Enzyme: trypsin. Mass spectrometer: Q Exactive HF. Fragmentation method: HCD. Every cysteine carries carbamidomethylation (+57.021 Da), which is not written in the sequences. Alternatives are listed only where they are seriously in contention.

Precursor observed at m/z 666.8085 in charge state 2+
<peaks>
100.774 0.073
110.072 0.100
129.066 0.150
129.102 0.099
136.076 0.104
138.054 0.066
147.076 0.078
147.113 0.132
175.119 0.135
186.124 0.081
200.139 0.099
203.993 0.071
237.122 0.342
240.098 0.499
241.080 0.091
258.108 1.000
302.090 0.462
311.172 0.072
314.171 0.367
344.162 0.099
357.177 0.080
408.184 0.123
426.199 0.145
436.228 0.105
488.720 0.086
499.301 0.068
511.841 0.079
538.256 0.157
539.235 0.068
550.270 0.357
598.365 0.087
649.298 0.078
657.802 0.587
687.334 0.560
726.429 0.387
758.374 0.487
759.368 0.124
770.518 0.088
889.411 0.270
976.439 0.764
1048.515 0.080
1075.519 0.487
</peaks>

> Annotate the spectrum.
b2: 258.11
y8: 976.44
precursor-H2O^2: 657.80
y5: 687.33
b2-H2O: 240.10
y9: 1075.52
y6: 758.37
y4: 550.27
y7: 889.41
y9^2: 538.26
b4-H2O: 426.20
y1: 175.12
y3: 436.23
immonium H: 110.07
b2-NH3: 241.08
y8^2: 488.72
b3: 357.18

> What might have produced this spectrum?
EQVSMAHNFNR
Estimated confidence: confident, 99%

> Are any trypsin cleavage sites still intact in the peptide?
None were missed.

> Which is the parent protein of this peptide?
Alpha/beta hydrolase (BSQ49_05530, A0A3Q8CXH4, Liquorilactobacillus hordei), residues 227 to 237.